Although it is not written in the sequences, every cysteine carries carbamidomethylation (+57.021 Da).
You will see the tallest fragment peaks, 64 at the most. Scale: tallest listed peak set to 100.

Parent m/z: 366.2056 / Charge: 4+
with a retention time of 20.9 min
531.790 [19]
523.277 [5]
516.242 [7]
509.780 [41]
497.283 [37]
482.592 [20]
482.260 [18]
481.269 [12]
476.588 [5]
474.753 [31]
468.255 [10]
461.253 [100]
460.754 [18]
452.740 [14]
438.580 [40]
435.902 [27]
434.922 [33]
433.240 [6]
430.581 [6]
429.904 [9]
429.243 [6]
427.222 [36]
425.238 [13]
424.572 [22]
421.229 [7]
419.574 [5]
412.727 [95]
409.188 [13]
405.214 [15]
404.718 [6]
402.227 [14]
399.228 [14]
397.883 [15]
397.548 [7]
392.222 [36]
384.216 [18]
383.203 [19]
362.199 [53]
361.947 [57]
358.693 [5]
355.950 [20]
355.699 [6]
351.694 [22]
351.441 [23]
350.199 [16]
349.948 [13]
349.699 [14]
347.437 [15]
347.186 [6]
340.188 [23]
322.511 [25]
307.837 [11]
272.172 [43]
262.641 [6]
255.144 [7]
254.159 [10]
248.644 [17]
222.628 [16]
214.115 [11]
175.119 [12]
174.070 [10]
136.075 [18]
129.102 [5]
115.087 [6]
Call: MRRPPGGGRPQPR
How sure: almost certain, 99%
PTMs: none | Molecular formula: C60H104N26O15S | Intensity explained: 59% | Source protein: Neural proliferation differentiation and control protein 1 (NPDC1, Q9NQX5) | Species: Homo sapiens | Order not shown by the fragments: M1-R2
What each peak is:
mz,ion
175.119,y1
214.115,b3-NH3^2
222.628,b3^2
254.159,y2-H2O
255.144,y2-NH3
262.641,b4-NH3^2
272.172,y2
307.837,y9^3
322.511,b9^3
340.188,y10^3
361.947,precursor-NH3^4
362.199,precursor-NH3^4 13C
383.203,y3-NH3
384.216,y7^2
392.222,y11^3
397.548,b11^3
405.214,b8^2
412.727,y8^2
427.222,b3-NH3
452.740,y9-NH3^2
461.253,y9^2
474.753,b9-NH3^2
497.283,y4
509.780,y10^2
523.277,b10-NH3^2
531.790,b10^2

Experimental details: The biological material was derived from Homo sapiens. Enzyme: trypsin. Precursor fragmentation: HCD.